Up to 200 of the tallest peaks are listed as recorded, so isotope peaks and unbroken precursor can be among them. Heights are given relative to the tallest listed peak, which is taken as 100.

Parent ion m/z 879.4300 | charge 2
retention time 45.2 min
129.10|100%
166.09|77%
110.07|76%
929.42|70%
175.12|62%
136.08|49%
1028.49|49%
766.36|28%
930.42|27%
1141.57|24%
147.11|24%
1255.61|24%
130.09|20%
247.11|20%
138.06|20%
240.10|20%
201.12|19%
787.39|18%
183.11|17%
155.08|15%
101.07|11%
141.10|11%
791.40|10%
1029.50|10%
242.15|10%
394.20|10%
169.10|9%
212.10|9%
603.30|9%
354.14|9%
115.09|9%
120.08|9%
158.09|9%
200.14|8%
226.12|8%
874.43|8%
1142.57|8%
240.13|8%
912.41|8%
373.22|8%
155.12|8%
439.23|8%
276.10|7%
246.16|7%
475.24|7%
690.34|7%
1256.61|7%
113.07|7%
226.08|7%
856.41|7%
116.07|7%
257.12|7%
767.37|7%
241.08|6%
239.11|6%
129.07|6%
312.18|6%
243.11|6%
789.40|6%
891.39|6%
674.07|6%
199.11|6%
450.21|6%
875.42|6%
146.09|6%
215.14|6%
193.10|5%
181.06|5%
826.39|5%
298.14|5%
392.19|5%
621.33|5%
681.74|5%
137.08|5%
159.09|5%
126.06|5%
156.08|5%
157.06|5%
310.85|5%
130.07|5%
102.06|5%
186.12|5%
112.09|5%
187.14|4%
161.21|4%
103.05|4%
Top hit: VM[Oxidation]QQNLVYYQYHR - very high, 99%
Molecular formula: C79H116N22O22S | Mass error: +5.6 ppm | Bonds covered: 10 of 12 | Protein: Cartilage-associated protein (CRTAP, O75718) | Residues: 330-342 | Order not shown by the fragments: V1-M2
Peak annotations:
ion	m/z
y1	175.12
y2	312.18
y3	475.24
y4	603.30
y5	766.36
y6	929.42
y7	1028.49
y8	1141.57
y9	1255.61
b2	247.11
y1-17	158.09
y6-17	912.41
b2-64	183.11
b4-64	439.23
immonium Q	101.07
immonium H	110.07
immonium R-17	112.09
immonium Y	136.08
immonium Y+i	137.08
y5+i	767.37
y6+i	930.42
y7+i	1029.50
y8+i	1142.57
y9+i	1256.61

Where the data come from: Source species: Homo sapiens. Conditions of this sample: material: primary fibroblasts; treatment: interleukin 1-beta; extract: cytoplasmic fraction; method: Q Exactive, data-dependent, label-free. Digestion protease: trypsin. How were the ions fragmented? By HCD.